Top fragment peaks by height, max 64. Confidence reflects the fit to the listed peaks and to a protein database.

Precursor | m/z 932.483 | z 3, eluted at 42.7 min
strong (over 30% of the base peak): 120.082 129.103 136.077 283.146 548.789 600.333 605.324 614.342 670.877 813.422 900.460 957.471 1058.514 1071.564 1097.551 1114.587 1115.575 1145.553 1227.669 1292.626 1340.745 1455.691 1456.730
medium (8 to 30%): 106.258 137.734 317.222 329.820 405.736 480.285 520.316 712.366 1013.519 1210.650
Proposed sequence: KAASELINEGTLIYFSTGSTTMYGLK, 0.99
Modified residues: none; Formula: C125H199N29O41S; Calculated mass: 2794.4099 Da; Explained intensity: 82%; Backbone bonds with an ion: 14 of 25; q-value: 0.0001; Observed mass: 2794.427 Da
Matched peaks:
imm. F 120.082
y1-H2O 129.103
imm. Y 136.077
y3 317.222
y4 480.285
b11-H2O 2+ 548.789
b6 600.333
b12-H2O 2+ 605.324
b12 2+ 614.342
b13 2+ 670.877
y6 712.366
y7 813.422
y8 900.460
y9 957.471
b10 1013.519
y10 1058.514
b11-NH3 1097.551
b11 1114.587
y11 1145.553
b12-NH3 1210.650
b12 1227.669
y12 1292.626
b13 1340.745
y13 1455.691

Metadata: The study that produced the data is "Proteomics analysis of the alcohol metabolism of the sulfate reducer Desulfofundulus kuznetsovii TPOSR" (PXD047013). The sample analysed here came from Desulfofundulus sp. TPOSR. Recorded for this sample: strain: TPOSR (DSM 110707); genome: GCF_011393055.1; material: cells; treatment: lactate (20 mM) as electron donor; time: mid-exponential phase. Protein cleavage by trypsin. Acquired on Orbitrap Exploris 480 with HCD.